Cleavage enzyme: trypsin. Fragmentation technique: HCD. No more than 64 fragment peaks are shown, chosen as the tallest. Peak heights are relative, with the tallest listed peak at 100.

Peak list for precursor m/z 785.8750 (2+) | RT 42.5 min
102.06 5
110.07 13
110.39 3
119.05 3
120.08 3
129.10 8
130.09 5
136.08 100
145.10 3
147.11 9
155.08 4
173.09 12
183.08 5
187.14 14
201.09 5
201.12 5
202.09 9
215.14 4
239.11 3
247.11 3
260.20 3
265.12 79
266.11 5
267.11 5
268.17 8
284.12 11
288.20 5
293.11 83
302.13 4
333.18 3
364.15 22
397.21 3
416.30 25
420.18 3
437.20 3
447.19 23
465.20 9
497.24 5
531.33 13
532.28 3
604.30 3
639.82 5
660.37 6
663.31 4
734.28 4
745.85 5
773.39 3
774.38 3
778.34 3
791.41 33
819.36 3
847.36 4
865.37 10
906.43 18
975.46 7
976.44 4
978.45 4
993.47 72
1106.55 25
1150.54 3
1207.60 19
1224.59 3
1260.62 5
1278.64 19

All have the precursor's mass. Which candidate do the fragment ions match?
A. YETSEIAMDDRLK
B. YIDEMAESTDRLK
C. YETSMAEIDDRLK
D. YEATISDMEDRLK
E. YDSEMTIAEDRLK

Final answer: D, YEATISDMEDRLK.

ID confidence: near certain
Assignments:
136.08,imm. Y
293.11,b2
265.12,a2
993.47,y8
791.41,y6
1106.55,y9
416.30,y3
447.19,b4-H2O
364.15,b3
1278.64,y11
1207.60,y10
906.43,y7
187.14,int TI-CO
531.33,y4
173.09,int AT
284.12,int EAT-H2O
465.20,b4
147.11,y1
129.10,y1-H2O
975.46,y8-H2O
660.37,y5
130.09,y1-NH3
201.09,int EA
1260.62,y11-H2O
201.12,int IS
102.06,imm. E
497.24,y8++
183.08,int EA-H2O
639.82,y11++
215.14,int TI
302.13,int EAT
976.44,y8-NH3
155.08,int AT-H2O
774.38,y6-NH3
773.39,y6-H2O
260.20,y2
437.20,a4
145.10,int AT-CO
604.30,y10++